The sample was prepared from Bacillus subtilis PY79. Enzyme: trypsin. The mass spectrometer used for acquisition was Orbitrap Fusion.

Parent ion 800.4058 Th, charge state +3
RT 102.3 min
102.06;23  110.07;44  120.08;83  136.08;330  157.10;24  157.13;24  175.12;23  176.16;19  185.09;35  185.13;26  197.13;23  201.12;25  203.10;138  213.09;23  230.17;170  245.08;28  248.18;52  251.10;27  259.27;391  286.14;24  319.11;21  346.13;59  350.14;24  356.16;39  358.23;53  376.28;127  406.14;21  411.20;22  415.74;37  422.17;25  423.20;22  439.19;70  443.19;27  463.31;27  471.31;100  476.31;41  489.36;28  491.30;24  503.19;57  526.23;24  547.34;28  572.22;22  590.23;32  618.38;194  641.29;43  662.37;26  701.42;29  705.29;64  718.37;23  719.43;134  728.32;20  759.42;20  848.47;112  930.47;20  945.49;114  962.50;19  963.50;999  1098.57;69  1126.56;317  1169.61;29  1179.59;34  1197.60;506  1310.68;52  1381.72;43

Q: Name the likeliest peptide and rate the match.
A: (tmt)-QLFTEDYALALISPSGNM(ox)PS
Posterior probability: 99%

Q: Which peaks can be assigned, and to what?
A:
102.06  immonium E
120.08  immonium F
136.08  immonium Y
157.13  int. AL-CO
185.09  y2-H2O+
185.13  int. AL
201.12  int. IS
203.10  y2+
230.17  tag ion
245.08  int. ED
286.14  y3-CH4SO+
319.11  int. GNM(ox)
346.13  int. TED
350.14  y3+
356.16  int. PSGN
358.23  b1+
406.14  int. SGNM(ox)
471.31  b2+
503.19  y5-H2O+
590.23  y6-H2O+
618.38  b3+
641.29  y7-CH4SO+
701.42  b4-H2O+
705.29  y7+
719.43  b4+
728.32  y8-CH4SO+
848.47  b5+
945.49  b6-H2O+
963.50  b6+
1098.57  a7+
1126.56  b7+
1169.61  a8+
1179.59  b8-H2O+
1197.60  b8+
1310.68  b9+
1381.72  b10+

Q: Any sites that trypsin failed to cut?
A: It has none.

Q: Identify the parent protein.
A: Uncharacterized zinc protease YmxG (ymxG, Q04805), residues 390 to 409.